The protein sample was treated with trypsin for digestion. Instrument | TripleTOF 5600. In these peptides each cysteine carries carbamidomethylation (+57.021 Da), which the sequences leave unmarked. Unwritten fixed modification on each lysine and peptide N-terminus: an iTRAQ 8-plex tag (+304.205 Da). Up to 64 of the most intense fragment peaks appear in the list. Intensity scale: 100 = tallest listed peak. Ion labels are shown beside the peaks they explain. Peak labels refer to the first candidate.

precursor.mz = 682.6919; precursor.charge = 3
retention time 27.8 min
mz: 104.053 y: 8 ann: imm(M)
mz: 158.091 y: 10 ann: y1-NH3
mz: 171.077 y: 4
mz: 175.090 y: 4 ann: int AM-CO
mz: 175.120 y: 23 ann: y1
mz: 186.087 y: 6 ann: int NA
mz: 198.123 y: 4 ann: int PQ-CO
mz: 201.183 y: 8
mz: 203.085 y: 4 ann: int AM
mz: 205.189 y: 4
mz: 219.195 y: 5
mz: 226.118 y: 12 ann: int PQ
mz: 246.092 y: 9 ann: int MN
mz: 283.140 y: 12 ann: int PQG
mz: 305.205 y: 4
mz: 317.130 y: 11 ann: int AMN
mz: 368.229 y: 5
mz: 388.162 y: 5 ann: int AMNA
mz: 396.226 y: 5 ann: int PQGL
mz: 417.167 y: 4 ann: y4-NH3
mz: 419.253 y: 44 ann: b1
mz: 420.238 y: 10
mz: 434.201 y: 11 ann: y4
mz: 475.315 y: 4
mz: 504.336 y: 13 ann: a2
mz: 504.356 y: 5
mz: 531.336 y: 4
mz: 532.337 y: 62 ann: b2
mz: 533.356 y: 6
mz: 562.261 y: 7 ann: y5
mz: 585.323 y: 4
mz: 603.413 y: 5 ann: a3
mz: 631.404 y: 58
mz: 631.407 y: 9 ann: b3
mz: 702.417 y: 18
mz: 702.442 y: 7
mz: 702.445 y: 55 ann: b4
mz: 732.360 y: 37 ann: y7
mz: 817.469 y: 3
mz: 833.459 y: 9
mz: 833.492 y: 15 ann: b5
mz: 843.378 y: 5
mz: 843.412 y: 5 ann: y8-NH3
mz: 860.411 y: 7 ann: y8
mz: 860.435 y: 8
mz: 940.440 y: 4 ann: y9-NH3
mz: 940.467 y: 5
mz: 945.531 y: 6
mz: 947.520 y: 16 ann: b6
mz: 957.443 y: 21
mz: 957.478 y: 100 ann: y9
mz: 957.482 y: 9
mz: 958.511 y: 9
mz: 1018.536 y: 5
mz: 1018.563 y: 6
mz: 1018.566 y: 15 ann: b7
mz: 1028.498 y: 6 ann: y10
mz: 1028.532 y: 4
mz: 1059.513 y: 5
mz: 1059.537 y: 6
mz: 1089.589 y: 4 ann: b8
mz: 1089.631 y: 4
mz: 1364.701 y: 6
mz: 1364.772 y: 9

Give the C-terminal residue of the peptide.
Arginine (R).

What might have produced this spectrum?
NLVAMNAAPQGLQSGDR, probability 99%

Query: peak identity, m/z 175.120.
The signal at m/z 175.120 corresponds to y1, namely the last residue (R), charge 1+.

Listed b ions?
b1, b2, b3, b4, b5, b6, b7 and b8.

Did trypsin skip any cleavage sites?
Zero missed sites.

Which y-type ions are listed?
y1, y4, y5, y7, y8, y9 and y10.